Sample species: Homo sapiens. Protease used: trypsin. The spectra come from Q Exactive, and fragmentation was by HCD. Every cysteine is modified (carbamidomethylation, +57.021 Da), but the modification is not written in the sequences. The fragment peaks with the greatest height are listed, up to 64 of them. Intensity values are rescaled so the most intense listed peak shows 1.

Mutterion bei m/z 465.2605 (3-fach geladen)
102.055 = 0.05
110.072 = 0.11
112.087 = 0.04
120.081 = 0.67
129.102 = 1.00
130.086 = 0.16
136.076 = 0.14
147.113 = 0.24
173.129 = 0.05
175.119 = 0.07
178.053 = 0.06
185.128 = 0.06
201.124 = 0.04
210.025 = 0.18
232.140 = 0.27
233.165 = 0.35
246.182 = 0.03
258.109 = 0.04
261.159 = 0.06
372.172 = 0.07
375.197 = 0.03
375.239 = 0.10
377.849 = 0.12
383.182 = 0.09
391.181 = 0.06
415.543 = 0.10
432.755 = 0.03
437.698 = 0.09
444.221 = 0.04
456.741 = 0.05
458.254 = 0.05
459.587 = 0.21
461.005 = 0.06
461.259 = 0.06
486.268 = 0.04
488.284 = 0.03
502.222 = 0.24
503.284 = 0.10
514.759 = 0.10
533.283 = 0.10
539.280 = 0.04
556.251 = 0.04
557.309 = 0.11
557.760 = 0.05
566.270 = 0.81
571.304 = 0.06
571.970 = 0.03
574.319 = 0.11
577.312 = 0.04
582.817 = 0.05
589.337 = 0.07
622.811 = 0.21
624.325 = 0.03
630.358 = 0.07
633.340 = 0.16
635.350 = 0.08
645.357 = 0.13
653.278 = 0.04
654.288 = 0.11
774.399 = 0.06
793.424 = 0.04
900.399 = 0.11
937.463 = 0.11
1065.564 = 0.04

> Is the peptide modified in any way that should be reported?
The answer is no.

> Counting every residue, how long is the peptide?
Residues: 13.

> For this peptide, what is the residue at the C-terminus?
Lysine, i.e. K.

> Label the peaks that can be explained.
m/z 102.055: Imm-E
m/z 129.102: y1-H2O
m/z 130.086: y1-NH3
m/z 136.076: Imm-Y
m/z 147.113: y1
m/z 246.182: y2
m/z 258.109: internal AGE
m/z 459.587: p-NH3^3
m/z 503.284: y5
m/z 533.283: y10^2
m/z 539.280: b10^2
m/z 574.319: y6
m/z 582.817: y11^2
m/z 633.340: y12^2
m/z 645.357: y7
m/z 774.399: y8
m/z 937.463: y9
m/z 1065.564: y10

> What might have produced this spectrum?
KTVKYEAAGEAVK (near certain)